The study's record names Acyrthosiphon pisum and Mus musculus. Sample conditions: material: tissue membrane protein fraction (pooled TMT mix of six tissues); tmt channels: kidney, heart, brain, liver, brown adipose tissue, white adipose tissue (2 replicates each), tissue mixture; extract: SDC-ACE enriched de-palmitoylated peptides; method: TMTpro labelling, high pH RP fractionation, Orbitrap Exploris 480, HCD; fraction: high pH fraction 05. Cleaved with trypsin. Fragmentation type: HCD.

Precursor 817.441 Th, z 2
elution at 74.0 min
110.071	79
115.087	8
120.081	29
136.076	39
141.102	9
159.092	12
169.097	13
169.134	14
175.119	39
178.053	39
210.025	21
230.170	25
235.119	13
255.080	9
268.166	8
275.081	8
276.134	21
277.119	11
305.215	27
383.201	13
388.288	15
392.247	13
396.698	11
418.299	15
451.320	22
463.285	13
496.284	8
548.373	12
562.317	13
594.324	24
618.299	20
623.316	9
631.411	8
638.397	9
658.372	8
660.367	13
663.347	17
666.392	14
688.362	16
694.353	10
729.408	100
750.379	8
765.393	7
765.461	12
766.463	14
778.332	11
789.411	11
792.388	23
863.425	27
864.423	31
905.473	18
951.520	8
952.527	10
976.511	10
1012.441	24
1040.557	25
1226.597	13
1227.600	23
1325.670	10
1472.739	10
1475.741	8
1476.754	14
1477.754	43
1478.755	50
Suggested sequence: [TMTpro]-SAMPVDAPLC[Carbamidomethyl]LR
How sure: very strong
Mods: a TMTpro tag on the N-terminus and carbamidomethylation on C10; Formula: C64[13C]7H121N17[15N]2O20S2; Theoretical neutral mass: 1632.8652 Da; Share of listed intensity explained: 23%; Cleavages seen: 6 of 11; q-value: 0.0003; Protein match: Fibromodulin (Fmod, P50608); Taxon: Mus musculus; Measured neutral mass: 1632.867 Da
Marked peaks: 729.408 -> y6, 175.119 -> y1, 305.215 -> intact tag, 1040.557 -> y9, 594.324 -> b3, 905.473 -> b6, 463.285 -> b2, 392.247 -> b1, 976.511 -> b7, 658.372 -> y5